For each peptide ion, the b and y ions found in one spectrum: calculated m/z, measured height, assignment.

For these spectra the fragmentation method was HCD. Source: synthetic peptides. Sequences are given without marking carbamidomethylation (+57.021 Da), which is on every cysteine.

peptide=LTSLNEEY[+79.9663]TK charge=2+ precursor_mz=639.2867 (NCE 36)
147.113 20 y1
215.139 40 b2
248.160 20 y2
302.171 7 b3
432.163 2 y6 2+
491.190 82 y3
620.233 52 y4
749.275 29 y5
863.318 100 y6
976.402 29 y7
1063.434 77 y8
1164.482 21 y9

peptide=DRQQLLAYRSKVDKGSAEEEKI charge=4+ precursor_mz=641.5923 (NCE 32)
132.102 26 y1
260.197 30 y2
389.239 15 y3
495.759 11 y9 2+
518.282 7 y4
525.286 7 b13 3+
528.253 11 b4
567.985 78 b14 3+
572.815 11 b9 2+
586.992 22 b15 3+
603.983 7 y16 3+
616.003 19 b16 3+
616.331 15 b10 2+
639.682 26 b17 3+
641.337 74 b5
647.325 7 y5
680.378 11 b11 2+
682.696 37 b18 3+
710.370 7 y13 2+
718.362 7 y6
725.710 63 b19 3+
729.912 19 b12 2+
768.724 100 b20 3+
787.426 52 b13 2+
788.420 15 y14 2+
805.394 11 y7
811.422 33 b21 3+
851.473 7 b14 2+
862.415 22 y8

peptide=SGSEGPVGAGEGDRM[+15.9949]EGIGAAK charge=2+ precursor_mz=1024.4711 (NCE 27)
147.113 13 y1
218.150 27 y2
289.187 17 y3
346.208 57 y4
361.135 7 b4
418.157 7 b5
459.293 7 y5
516.314 40 y6
614.278 23 b7
645.357 7 y7
671.299 10 b8
717.836 10 y15 2+
742.337 17 b9
792.392 7 y8
795.328 7 b17 2+
799.358 7 b10
815.896 33 y17 2+
844.407 100 y18 2+
851.870 3 b18 2+
880.381 10 b19 2+
908.928 17 y19 2+
915.900 20 b20 2+
928.401 17 b11
948.493 50 y9
951.418 37 b21 2+
952.444 30 y20 2+
980.955 7 y21 2+
985.422 7 b12
1063.520 7 y10
1100.449 23 b13
1120.542 23 y11
1306.606 20 y13
1377.643 7 y14
1434.664 30 y15
1532.628 13 b16
1630.785 7 y17
1702.734 13 b18
1830.792 7 b20

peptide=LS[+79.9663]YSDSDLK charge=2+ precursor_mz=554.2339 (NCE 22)
147.113 14 y1
260.197 100 y2
281.090 45 b2
375.224 4 y3
414.193 10 y7 2+
462.256 23 y4
577.283 24 y5
646.212 6 b5
664.315 73 y6
827.378 95 y7
848.271 15 b7
994.377 62 y8

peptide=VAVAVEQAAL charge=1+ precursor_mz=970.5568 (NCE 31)
132.102 3 y1
171.113 19 b2
203.139 4 y2
270.181 46 b3
341.218 100 b4
402.235 5 y4
440.287 26 b5
569.329 15 b6
697.388 16 b7
768.425 23 b8